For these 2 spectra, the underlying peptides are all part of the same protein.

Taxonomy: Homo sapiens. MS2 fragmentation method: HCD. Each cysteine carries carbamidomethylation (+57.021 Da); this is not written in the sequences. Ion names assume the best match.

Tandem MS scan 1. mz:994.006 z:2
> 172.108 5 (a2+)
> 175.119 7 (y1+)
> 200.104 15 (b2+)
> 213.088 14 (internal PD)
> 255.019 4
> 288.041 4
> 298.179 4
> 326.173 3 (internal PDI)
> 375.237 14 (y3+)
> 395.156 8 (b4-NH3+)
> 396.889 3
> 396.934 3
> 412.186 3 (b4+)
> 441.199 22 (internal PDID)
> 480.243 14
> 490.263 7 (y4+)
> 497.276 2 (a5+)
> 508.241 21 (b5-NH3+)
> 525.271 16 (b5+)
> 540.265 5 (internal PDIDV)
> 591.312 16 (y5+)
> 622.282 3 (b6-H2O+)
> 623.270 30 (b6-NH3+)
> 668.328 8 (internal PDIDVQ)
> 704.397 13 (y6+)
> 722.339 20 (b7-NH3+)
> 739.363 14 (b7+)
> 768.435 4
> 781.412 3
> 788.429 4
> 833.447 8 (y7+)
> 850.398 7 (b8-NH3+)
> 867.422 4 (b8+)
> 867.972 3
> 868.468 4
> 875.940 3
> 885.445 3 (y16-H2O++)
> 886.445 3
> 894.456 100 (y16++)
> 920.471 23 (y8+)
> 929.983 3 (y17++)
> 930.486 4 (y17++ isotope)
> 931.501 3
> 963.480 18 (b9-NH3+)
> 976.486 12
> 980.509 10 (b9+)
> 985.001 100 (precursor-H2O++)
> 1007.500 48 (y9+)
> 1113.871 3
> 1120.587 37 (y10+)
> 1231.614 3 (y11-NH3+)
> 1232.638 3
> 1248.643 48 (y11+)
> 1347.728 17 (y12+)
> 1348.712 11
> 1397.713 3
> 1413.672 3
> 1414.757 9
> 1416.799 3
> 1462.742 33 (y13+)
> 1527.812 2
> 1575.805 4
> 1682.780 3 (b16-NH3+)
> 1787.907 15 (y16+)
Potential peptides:
* QAPDIDVQLSSELTDSLR (0.99)

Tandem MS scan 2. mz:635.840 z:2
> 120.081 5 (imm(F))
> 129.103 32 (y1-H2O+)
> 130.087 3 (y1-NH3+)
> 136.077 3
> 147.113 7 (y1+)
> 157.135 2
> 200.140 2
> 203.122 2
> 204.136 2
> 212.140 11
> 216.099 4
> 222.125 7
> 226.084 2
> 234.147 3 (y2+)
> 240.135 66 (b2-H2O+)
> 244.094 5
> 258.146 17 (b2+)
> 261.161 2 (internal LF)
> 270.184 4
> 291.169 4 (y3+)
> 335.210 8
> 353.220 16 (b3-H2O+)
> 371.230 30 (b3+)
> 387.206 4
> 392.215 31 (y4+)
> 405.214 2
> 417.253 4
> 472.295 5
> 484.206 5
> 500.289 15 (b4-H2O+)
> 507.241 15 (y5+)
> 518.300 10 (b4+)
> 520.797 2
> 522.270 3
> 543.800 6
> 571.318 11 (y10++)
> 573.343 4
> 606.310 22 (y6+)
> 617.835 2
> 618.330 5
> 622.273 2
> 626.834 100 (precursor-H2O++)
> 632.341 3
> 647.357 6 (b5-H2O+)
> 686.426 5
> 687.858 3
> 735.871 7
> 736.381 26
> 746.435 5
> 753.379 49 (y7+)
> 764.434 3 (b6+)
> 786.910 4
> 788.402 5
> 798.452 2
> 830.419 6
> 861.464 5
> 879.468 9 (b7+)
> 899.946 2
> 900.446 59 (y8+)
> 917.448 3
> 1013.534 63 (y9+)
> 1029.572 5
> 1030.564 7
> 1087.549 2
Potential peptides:
* EKLFFVDTGSK (0.99)

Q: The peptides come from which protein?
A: Ribosome biogenesis protein NOP53 (NOP53, Q9NZM5).

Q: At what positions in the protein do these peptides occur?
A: EKLFFVDTGSK (84-94), QAPDIDVQLSSELTDSLR (412-429).

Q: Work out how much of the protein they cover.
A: A total of 29 of 478 residues (6%).